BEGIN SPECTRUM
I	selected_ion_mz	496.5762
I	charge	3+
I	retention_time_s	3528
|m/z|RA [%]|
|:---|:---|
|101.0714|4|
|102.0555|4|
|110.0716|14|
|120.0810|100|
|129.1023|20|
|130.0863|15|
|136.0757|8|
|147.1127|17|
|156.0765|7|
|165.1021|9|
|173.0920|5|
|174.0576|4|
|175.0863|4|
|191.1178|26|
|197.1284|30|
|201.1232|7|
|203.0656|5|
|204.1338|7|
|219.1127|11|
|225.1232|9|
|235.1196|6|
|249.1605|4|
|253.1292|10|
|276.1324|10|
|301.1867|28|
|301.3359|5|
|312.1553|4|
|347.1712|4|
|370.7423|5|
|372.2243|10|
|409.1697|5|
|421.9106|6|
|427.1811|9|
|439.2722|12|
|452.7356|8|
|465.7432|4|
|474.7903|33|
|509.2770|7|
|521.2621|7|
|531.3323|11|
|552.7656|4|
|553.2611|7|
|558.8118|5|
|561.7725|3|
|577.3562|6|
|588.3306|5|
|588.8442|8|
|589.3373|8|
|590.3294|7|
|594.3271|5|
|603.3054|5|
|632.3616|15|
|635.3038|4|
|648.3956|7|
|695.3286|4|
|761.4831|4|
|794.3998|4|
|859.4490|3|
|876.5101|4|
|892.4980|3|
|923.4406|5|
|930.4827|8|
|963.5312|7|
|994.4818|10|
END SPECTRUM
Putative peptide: FAFQAEVNRM[Oxidation]MK
Conf.: low, 50%
Competing matches: FAFQAEVNRMM[Oxidation]K (low, 50%)
The peaks do not settle the modification site.
Taxon: Mus musculus
Fragment matches, taking the likeliest candidate:
Imm-F 120.08
a2 191.12
y1-H2O 129.10
y1 147.11
y1-NH3 130.09
b2 219.11
y8 994.48
y8-CH4SO 930.48
y9-NH3++ 553.26
y10-CH4SO++ 603.31
y7 923.44
y6 794.40
y10++ 635.30
int AFQ 347.17
y9-H2O++ 552.77
Imm-E 102.06
y5 695.33
Imm-Q 101.07
y9++ 561.77
y7-CH4SO 859.45

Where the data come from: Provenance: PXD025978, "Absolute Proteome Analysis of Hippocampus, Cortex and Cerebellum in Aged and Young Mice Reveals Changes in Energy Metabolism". The biological source of the sample is Mus musculus. The sample: strain: C57BL/10J; extract: SDS lysate, MED FASP LysC and trypsin digest. Cleaved with trypsin. MS instrument: Q Exactive HF | fragmentation: HCD.